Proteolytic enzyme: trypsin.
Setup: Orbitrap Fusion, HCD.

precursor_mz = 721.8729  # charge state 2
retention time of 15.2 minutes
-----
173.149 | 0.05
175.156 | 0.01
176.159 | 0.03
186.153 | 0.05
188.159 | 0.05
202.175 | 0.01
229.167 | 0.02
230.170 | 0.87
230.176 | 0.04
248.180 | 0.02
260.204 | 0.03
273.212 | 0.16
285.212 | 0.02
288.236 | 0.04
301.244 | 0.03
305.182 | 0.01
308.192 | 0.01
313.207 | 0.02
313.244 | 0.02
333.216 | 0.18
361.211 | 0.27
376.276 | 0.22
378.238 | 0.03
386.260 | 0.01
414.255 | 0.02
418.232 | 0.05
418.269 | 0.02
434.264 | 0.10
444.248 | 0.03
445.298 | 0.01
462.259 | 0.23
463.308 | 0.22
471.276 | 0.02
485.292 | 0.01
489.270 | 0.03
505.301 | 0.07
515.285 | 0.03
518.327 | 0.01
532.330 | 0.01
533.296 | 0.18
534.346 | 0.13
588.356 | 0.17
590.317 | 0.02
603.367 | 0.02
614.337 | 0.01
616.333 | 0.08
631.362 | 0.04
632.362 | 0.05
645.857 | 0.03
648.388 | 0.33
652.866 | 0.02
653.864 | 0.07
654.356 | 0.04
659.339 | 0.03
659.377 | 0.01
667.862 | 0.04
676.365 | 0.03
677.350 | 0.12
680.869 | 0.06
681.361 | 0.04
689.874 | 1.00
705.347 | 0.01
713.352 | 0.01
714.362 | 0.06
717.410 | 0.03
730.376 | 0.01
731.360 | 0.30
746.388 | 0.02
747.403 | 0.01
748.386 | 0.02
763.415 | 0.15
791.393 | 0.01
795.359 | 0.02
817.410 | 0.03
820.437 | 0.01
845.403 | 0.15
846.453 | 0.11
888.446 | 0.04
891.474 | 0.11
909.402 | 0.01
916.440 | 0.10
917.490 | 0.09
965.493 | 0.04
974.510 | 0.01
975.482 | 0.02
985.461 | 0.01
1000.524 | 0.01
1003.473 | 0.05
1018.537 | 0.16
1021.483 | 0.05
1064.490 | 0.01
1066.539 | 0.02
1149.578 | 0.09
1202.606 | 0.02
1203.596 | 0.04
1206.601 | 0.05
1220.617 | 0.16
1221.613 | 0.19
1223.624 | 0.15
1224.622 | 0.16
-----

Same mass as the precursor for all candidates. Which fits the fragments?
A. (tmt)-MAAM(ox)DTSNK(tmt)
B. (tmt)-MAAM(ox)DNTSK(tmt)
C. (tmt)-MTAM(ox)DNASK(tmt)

C fits best. The counts of b and y ions that match are 2 for A, 3 for B and 10 for C.

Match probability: 99%
Explained peaks:
376.276	y1
463.308	y2
534.346	y3
648.388	y4
763.415	y5
361.211	b1
462.259	b2
533.296	b3
795.359	b5
909.402	b6
445.298	y2-H2O
631.362	y4-NH3
746.388	y5-NH3
846.453	y6-CH4SO
917.490	y7-CH4SO
1018.537	y8-CH4SO
444.248	b2-H2O
515.285	b3-H2O
616.333	b4-CH4SO
731.360	b5-CH4SO
845.403	b6-CH4SO
916.440	b7-CH4SO
1003.473	b8-CH4SO
333.216	a1
434.264	a2
505.301	a3
689.874	p-CH4SO++
230.170	cleaved tag